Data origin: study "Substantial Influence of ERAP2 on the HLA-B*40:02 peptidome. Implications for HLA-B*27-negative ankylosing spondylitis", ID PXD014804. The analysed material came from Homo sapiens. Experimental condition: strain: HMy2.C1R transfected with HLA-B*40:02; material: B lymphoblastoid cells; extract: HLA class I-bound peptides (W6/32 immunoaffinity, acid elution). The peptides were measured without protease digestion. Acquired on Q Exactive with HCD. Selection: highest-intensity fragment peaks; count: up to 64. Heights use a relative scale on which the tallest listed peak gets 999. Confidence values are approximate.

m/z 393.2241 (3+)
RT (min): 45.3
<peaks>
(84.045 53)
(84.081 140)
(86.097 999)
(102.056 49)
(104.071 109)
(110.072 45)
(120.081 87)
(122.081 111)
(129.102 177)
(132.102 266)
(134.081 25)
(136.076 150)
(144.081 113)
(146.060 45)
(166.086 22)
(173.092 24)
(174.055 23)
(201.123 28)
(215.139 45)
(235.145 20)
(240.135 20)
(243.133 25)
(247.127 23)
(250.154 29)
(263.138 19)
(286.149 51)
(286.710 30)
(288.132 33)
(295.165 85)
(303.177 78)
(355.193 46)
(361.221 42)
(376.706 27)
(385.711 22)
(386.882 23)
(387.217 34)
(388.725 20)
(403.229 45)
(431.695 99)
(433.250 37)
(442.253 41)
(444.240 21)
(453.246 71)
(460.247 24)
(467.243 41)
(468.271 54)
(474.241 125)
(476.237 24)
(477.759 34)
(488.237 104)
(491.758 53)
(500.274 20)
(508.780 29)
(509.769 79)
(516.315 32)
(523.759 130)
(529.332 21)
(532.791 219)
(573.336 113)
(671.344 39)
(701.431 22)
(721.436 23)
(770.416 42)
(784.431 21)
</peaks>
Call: LEREAGKVYL [0.98]
Calculated mass: 1176.6503 Da
Error: +0.2 ppm
Bonds covered: 5 of 9
Source protein: Core-binding factor subunit beta (CBFB, Q13951)
Protein positions: 88-97
Order not fixed by the main ion series: R3-K7
What each peak is: 86.097 (L/I immonium) | 132.102 (y(1)) | 532.791 (y(9)^2+) | 136.076 (Y immonium) | 84.081 (K-NH3 immonium) | 295.165 (y(2)) | 468.271 (y(8)^2+) | 84.045 (E-H2O immonium) | 286.149 (internal ER) | 102.056 (E immonium) | 215.139 (a(2)) | 442.253 (b(8)^2+) | 433.250 (b(8)-H2O^2+) | 387.217 (precursor-H2O^3+) | 243.133 (b(2)) | 784.431 (b(7)) | 235.145 (internal VY-CO) | 263.138 (internal VY)